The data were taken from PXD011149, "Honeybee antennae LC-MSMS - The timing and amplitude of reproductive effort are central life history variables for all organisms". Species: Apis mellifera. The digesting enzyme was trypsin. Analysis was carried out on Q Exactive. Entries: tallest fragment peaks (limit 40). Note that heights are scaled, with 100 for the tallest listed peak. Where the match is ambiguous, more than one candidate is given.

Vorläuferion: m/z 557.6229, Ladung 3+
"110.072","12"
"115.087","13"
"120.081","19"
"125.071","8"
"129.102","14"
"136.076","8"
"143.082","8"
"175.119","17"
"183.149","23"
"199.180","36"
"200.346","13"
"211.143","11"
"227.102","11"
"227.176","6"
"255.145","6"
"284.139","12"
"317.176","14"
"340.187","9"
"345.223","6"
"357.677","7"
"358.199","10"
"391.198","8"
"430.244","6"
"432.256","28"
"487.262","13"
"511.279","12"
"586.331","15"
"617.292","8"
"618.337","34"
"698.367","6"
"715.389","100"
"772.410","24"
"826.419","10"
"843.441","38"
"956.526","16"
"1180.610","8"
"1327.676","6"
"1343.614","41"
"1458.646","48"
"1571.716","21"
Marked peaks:
ion	m/z
y1 +R	175.119
y3 +GI	345.223
y4 +S	432.256
y5 +W	618.337
y6 +P	715.389
y6++	358.199
b3 +FKD	391.198
b5 +PE	617.292
b6++ +P	357.677
y6-NH3	698.367
y7-H2O	826.419
internal EPL	340.187
imm. F	120.081
Putative peptide: FKDPEPLEPWSGIR
Confidence: high, 99%
Molecular formula: C78H115N19O22
Calculated monoisotopic mass: 1669.8464 Da
Precursor mass error: +0.3 ppm
Bond coverage: 8 of 13
From protein: Carboxylic ester hydrolase (LOC409171, A0A7M7R6Z5)
Taxon: Apis mellifera